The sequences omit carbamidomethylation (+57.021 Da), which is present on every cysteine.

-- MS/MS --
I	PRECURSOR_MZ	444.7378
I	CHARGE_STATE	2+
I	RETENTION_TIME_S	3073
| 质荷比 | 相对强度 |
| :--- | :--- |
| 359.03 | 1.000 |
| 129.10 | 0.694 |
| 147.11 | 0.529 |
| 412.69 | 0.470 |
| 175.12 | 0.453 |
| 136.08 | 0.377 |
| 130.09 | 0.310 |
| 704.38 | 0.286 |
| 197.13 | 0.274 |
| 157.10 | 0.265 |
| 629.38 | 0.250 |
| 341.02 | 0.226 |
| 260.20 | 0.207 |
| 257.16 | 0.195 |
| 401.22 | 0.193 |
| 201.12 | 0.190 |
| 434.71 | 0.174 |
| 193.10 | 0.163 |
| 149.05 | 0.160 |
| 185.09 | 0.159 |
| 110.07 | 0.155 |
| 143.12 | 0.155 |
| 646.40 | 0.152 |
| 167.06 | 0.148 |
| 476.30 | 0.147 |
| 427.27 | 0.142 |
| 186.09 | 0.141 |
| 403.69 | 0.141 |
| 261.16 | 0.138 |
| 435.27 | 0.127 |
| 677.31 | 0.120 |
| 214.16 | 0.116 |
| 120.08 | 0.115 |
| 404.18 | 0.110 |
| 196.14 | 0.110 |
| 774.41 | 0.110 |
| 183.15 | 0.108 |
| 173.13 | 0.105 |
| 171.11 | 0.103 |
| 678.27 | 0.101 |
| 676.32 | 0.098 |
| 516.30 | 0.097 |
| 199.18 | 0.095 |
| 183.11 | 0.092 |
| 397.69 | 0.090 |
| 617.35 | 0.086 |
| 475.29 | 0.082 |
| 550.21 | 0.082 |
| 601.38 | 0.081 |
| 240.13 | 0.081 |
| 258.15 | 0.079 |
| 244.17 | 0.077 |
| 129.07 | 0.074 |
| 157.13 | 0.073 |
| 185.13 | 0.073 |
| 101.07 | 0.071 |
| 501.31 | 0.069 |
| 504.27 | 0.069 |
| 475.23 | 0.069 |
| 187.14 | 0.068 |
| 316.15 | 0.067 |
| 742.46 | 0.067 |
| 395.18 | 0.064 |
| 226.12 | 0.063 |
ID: SPSIDIEK 99%
Modifications: none; Chemical formula: C38H65N9O15; Theoretical neutral mass: 887.4600 Da; Error: +1.2 ppm; Intensity explained: 24%; Backbone bonds with an ion: 5 of 7; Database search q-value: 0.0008; Residues the ladder does not order: D5-E7
Peaks accounted for: 129.10 = y1-H2O | 130.09 = y1-NH3 | 147.11 = y1 | 157.10 = a2 | 185.09 = b2 | 258.15 = y2-H2O | 401.22 = y7++ | 504.27 = y4 | 617.35 = y5 | 704.38 = y6

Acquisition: The protease here was trypsin. Fragment ions were generated by HCD.